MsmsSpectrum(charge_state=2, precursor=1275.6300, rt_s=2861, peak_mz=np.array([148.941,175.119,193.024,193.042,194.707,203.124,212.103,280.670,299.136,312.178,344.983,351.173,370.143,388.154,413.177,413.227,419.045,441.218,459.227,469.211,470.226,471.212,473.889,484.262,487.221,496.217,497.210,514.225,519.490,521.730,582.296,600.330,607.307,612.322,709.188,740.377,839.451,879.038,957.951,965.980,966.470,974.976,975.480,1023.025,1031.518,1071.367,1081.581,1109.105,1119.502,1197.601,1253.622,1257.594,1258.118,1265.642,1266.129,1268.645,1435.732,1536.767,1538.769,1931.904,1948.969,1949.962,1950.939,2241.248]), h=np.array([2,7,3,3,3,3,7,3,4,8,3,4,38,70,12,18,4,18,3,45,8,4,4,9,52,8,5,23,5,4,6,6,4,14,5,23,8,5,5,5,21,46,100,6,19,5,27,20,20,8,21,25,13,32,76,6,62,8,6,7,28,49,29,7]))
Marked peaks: y1 175.119 | y2 312.178 | y3 413.227 | y4 484.262 | y5 612.322 | y6 740.377 | y7 839.451 | y9 1081.581 | y13 1435.732 | y14 1536.767 | y18 1948.969 | y18(2+) 974.976 | y19(2+) 1031.518 | y18-NH3 1931.904 | y18-H2O(2+) 965.980 | y18-NH3(2+) 966.470 | prec-H2O(2+) 1266.129 | internal PNS 299.136 | internal PNSN 413.177 | internal PNSNT 514.225 | y18(2+)+i 975.480 | y18+i 1949.962
Likeliest peptide: ASVMVLPNSNTPAADLEVQQATHR isolated at M+1
P(correct): 75%
Also possible: ASVMVLPN[+0.9840]SNTPAADLEVQQATHR (10%); ASVMVLPNSN[+0.9840]TPAADLEVQQATHR (5%)

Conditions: The material is from Homo sapiens. Digestion of the proteins employed trypsin. Spectra were acquired by HCD fragmentation.